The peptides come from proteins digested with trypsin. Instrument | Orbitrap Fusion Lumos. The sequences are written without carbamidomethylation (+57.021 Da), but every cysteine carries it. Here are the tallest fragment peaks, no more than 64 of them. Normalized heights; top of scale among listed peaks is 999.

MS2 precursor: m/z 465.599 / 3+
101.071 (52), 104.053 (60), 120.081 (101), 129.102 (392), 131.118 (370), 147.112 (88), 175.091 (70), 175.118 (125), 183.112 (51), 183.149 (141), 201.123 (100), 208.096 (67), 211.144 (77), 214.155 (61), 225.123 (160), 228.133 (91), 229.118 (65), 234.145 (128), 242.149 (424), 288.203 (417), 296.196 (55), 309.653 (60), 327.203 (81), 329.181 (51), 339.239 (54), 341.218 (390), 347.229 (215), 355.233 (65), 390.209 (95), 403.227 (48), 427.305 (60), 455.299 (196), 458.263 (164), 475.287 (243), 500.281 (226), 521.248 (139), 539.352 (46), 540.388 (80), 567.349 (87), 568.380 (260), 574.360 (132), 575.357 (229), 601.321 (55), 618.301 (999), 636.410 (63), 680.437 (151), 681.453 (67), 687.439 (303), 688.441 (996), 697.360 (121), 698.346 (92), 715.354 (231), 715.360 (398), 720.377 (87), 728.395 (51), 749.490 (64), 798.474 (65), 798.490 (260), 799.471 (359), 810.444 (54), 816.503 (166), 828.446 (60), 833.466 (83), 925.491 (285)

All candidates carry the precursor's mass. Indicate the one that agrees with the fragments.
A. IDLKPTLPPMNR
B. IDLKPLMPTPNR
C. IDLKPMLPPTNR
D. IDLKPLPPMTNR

The answer is D. In terms of matched b and y ions, the counts are 5 for A, 7 for B, 6 for C and 11 for D.

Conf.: 0.99
Peak assignments:
175.118 y1
390.209 y3
521.248 y4
618.301 y5
309.653 y5^2
715.354 y6
828.446 y7
925.491 y8
229.118 b2
567.349 b5
680.437 b6
201.123 a2
539.352 a5
339.239 internal LKP
104.053 immonium M
Further peaks fit a co-eluting peptide: LQLVQLSK (2+), giving y1 147.112, y2 234.145, b2 242.149, y3 347.229, b3 355.233, y4 475.287, y6 687.439